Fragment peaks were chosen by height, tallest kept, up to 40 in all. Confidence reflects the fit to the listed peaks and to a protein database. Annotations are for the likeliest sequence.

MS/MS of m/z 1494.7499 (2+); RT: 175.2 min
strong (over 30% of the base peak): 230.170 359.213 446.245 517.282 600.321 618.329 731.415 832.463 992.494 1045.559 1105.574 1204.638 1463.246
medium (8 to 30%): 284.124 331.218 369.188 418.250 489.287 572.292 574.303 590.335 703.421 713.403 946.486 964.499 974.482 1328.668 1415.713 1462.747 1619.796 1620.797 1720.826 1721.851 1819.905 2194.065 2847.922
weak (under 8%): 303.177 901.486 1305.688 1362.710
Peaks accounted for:
  303.18 y(2)
  359.21 b(1)
  446.25 b(2)
  517.28 b(3)
  618.33 b(4)
  731.42 b(5)
  832.46 b(6)
  992.49 b(7)
  1105.57 b(8)
  1204.64 b(9)
  1305.69 b(10)
  1362.71 b(11)
  572.29 y(4)-CH4SO
  946.49 y(7)-CH4SO
  1045.56 y(8)-CH4SO
  1328.67 y(11)-CH4SO
  1415.71 y(12)-CH4SO
  1619.80 y(14)-CH4SO
  1819.91 y(16)-CH4SO
  2194.07 y(19)-CH4SO
  600.32 b(4)-H2O
  713.40 b(5)-H2O
  974.48 b(7)-H2O
  331.22 a(1)
  418.25 a(2)
  489.29 a(3)
  590.34 a(4)
  703.42 a(5)
  964.50 a(7)
  1462.75 prec-CH4SO^2
  284.12 internal PAD
  230.17 whole tag
  1463.25 prec-CH4SO^2 13C
  1620.80 y(14)-CH4SO 13C
Likeliest peptide: [TMT6plex]-ESATITC[Carbamidomethyl]LVTGFSPADVFVQWM[Oxidation]QR
Posterior probability: 0.99
Modifications: a TMT 6/10/11-plex tag on the N-terminus, carbamidomethylation on C7 and oxidation on M22; Molecular formula: C130[13C]4H207N32[15N]O40S2; Theoretical neutral mass: 2987.4724 Da; Precursor mass error: +4.3 ppm; Intensity explained: 89%; Measured neutral mass: 2987.485 Da; Order not shown by the fragments: F12-M22, Q23-R24

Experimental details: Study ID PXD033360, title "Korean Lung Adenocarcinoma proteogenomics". The sample was obtained from Homo sapiens. Protease used: trypsin. Instrument used: Q Exactive. Fragmentation used: HCD.